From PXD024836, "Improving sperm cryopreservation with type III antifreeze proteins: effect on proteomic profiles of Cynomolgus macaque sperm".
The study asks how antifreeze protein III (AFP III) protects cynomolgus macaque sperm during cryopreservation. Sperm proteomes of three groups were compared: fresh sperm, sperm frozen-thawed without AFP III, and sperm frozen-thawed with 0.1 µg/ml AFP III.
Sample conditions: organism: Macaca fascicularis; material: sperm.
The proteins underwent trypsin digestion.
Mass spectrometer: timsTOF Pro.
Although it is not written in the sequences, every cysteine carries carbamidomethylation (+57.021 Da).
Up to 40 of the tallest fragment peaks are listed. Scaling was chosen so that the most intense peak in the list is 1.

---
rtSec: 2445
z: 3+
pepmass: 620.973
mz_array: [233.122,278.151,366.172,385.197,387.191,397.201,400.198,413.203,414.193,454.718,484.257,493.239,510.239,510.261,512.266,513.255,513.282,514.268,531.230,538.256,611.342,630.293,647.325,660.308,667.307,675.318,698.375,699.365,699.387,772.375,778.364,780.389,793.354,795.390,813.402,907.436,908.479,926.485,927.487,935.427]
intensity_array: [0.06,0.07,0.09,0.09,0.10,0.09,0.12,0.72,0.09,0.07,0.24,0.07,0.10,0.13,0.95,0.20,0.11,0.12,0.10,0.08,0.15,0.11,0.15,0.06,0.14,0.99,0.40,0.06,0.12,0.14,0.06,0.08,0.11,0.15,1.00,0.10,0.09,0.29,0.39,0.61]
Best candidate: GAFHVYPYLDSVVHEK
Confidence: fairly high
Mods: none | Molecular formula: C88H125N21O24 | Share of listed intensity explained: 66% | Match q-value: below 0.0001 | Measured neutral mass: 1859.897 Da | Stretches of unproven order: G1-V5, H14-K16
Fragment assignments: 413.20: y3; 611.34: y5; 698.38: y6; 813.40: y7; 926.49: y8; 512.27: b5; 675.32: b6; 772.38: b7; 935.43: b8; 795.39: y7-H2O; 908.48: y8-H2O; 647.33: a6; 907.44: a8; 366.17: int. VHE